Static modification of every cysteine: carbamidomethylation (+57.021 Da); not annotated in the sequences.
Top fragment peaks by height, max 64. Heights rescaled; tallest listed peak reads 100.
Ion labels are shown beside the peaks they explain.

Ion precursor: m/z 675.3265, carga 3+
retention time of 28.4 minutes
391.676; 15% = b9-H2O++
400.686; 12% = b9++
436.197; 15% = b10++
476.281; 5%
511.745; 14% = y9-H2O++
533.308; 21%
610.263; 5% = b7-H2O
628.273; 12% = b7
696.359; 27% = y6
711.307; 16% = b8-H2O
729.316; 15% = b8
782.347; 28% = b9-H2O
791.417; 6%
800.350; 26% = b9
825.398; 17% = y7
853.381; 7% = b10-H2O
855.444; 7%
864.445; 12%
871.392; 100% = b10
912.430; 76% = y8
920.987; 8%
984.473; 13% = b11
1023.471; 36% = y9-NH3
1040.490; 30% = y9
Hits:
* ASSHSSATAALQSEYGLSEK (confidence 90%)
Theoretical neutral mass: 2022.9494 Da
Precursor error: +4.1 ppm
Bonds covered: 8 of 19
Neutral mass: 2022.958 Da
Residues the ladder does not order: A1-A7, Y15-K20

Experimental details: The sample derives from Arabidopsis thaliana. Proteolysis was carried out with trypsin. Which instrument? Q Exactive.